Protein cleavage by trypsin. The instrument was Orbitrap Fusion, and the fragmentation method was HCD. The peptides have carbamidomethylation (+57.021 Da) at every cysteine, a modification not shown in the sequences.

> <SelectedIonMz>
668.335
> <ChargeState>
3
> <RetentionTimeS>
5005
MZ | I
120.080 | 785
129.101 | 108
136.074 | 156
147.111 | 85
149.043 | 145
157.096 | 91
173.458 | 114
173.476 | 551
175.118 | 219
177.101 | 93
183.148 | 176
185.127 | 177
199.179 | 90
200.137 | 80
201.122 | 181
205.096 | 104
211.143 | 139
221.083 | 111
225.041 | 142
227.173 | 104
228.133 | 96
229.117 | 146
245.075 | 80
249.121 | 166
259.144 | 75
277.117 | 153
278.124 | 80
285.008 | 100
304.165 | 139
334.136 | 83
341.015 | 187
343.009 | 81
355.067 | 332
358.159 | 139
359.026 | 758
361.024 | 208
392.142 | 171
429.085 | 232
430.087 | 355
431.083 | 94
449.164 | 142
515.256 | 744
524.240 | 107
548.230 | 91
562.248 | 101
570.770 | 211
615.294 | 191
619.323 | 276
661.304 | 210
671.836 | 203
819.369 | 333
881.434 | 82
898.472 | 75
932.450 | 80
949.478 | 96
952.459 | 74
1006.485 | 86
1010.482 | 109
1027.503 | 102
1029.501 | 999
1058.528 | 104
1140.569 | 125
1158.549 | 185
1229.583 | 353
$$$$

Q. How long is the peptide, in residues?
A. 18 amino acid residues.

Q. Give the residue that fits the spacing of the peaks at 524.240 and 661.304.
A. The match is histidine (H): gap 137.064, residue mass 137.059.

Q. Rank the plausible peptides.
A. VGFEDIIAEPISAHSFDR
How sure: 99%
Alternatives: n/a

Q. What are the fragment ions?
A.
120.080,Imm-F
129.101,a(2)
157.096,b(2)
175.118,y(1)
177.101,internal GF-CO
183.148,internal PI-CO
185.127,internal IA
199.179,internal II-CO
201.122,internal IS
205.096,internal GF
211.143,internal PI
227.173,internal II
229.117,internal DI
245.075,internal ED
249.121,internal FE-CO
277.117,internal FE
304.165,b(3)
334.136,internal GFE
358.159,y(6)-NH3(2+)
392.142,internal FED
449.164,internal GFED
515.256,y(9)(2+)
524.240,y(4)
548.230,b(5)
570.770,y(10)-H2O(2+)
615.294,y(11)(2+)
661.304,y(5)
671.836,y(12)(2+)
819.369,y(7)
932.450,y(8)
952.459,y(17)(2+)
1029.501,y(9)
1158.549,y(10)
1229.583,y(11)